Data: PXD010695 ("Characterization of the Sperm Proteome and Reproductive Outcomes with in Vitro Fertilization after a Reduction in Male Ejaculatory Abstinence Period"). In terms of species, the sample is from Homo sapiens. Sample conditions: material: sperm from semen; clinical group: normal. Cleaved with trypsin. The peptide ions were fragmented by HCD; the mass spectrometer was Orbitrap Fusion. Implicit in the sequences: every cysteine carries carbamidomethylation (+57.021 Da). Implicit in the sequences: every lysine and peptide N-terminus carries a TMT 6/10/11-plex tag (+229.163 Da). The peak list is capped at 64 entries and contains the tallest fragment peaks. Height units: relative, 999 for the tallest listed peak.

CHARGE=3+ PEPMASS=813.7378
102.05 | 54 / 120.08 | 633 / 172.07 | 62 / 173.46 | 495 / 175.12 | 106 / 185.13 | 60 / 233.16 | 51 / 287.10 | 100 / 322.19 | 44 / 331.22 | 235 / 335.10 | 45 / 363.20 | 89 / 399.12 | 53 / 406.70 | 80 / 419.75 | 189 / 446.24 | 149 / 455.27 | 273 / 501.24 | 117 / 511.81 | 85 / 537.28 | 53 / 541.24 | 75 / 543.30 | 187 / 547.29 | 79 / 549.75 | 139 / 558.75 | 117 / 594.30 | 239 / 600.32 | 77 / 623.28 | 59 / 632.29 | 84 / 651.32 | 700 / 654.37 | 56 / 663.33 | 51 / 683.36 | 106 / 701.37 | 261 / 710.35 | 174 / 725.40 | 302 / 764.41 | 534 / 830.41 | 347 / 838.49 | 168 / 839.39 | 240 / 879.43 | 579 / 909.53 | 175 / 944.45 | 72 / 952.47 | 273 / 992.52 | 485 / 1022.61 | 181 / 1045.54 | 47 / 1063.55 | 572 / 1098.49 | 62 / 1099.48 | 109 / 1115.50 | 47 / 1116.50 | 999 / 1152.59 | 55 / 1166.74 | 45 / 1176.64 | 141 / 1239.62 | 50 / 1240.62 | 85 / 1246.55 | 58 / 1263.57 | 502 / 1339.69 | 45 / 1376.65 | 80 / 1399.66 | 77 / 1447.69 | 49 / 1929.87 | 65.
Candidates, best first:
  TPDGTENGDFLALDLGGTNFR (0.99)
Mass error: -0.0 ppm | Matched intensity: 64% | Bond coverage: 17 of 20 | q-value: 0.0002 | From protein: Hexokinase-1 (HK1, P19367) | Residues: 519-539 | Organism: Homo sapiens | Residues whose order the peaks leave open: P2-D3, G8-D9, T18-N19
Ion assignments: b(9) 1116.50, y(6) 651.32, immonium F 120.08, y(8) 879.43, y(10) 1063.55, y(7) 764.41, b(10) 1263.57, y(9) 992.52, b(6) 830.41, b(5) 701.37, y(5) 594.30, b(1) 331.22, b(3) 543.30, y(11) 1176.64, b(9)-NH3 1099.48, y(1) 175.12, b(5)-H2O 683.36, int NGD 287.10, b(11) 1376.65, b(4) 600.32, b(7) 944.45, b(9)-H2O 1098.49, int NG 172.07, int LA 185.13, b(10)-NH3 1246.55, immonium E 102.05, y(4) 537.28, b(12) 1447.69, y(10)-H2O 1045.54, y(2) 322.19